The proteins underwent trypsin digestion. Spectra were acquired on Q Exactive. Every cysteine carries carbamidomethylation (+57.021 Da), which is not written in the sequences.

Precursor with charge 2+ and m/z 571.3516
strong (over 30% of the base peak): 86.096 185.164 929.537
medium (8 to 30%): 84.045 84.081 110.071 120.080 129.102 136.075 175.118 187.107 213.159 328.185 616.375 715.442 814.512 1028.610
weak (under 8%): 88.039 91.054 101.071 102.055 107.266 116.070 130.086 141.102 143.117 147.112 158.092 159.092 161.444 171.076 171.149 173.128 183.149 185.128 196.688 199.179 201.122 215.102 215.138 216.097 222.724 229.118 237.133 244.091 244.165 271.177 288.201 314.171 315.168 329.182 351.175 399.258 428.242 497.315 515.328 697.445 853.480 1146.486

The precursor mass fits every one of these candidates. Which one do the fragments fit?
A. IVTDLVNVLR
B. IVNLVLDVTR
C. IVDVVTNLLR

C, that is, IVDVVTNLLR. Matched b and y ions by option: 5 for A, 4 for B and 10 for C.

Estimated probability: 0.99
Matched peaks: 86.096 (L/I immonium); 88.039 (D immonium); 158.092 (y1-NH3+); 173.128 (internal-VT-CO); 175.118 (y1+); 185.164 (a2+); 187.107 (internal-VD-CO); 201.122 (internal-VT); 213.159 (b2+); 215.102 (internal-VD); 216.097 (internal-TN); 271.177 (y2-NH3+); 288.201 (y2+); 314.171 (internal-VDV); 328.185 (b3+); 329.182 (internal-TNL); 497.315 (y4-H2O+); 515.328 (y4+); 616.375 (y5+); 715.442 (y6+); 814.512 (y7+); 929.537 (y8+); 1028.610 (y9+)